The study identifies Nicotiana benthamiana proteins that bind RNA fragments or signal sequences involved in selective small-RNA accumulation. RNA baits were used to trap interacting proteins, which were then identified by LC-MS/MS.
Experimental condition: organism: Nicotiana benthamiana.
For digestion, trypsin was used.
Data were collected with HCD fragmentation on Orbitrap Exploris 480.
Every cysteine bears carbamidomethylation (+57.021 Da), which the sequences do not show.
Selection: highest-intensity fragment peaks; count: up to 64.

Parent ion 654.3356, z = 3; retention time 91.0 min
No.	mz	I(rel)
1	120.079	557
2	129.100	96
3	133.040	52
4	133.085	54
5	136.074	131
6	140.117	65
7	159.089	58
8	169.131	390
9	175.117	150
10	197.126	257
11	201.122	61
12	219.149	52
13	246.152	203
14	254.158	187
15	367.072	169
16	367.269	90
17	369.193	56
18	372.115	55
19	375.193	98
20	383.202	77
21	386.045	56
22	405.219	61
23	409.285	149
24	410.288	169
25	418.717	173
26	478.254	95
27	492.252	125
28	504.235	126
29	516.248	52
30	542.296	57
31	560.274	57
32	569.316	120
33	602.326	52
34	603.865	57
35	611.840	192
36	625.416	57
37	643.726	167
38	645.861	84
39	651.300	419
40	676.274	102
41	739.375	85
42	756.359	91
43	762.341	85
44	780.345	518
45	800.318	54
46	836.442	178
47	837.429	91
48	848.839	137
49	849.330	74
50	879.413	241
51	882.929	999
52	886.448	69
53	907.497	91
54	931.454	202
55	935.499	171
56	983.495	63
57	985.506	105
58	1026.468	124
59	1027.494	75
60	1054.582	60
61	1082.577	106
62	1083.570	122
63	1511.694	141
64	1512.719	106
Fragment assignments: y1 +R = 175.117 | y2 +A = 246.152 | y3 +E = 375.193 | y4 +E = 504.235 | y5 +F = 651.300 | y6 +E = 780.345 | y7 +V = 879.413 | y8 +F = 1026.468 | y13 = 1511.694 | y13^2 = 756.359 | y15^2 +PR = 882.929 | y16^2 +P = 931.454 | b2 +VP = 197.126 | b9 = 935.499 | b10 +F = 1082.577 | y6-H2O = 762.341 | a2 = 169.131 | int PR = 254.158 | imm(F) = 120.079 | imm(Y) = 136.074
Peptide: VPPRPPGYAFVEFEEAR
Est. probability: 99%
Other contenders: n/a
Chemical formula: C92H133N23O25 | Precursor mass error: +0.3 ppm | Share of listed intensity explained: 56% | Bonds covered: 11 of 16 | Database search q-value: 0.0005 | Order not shown by the fragments: P3-R4, P5-A9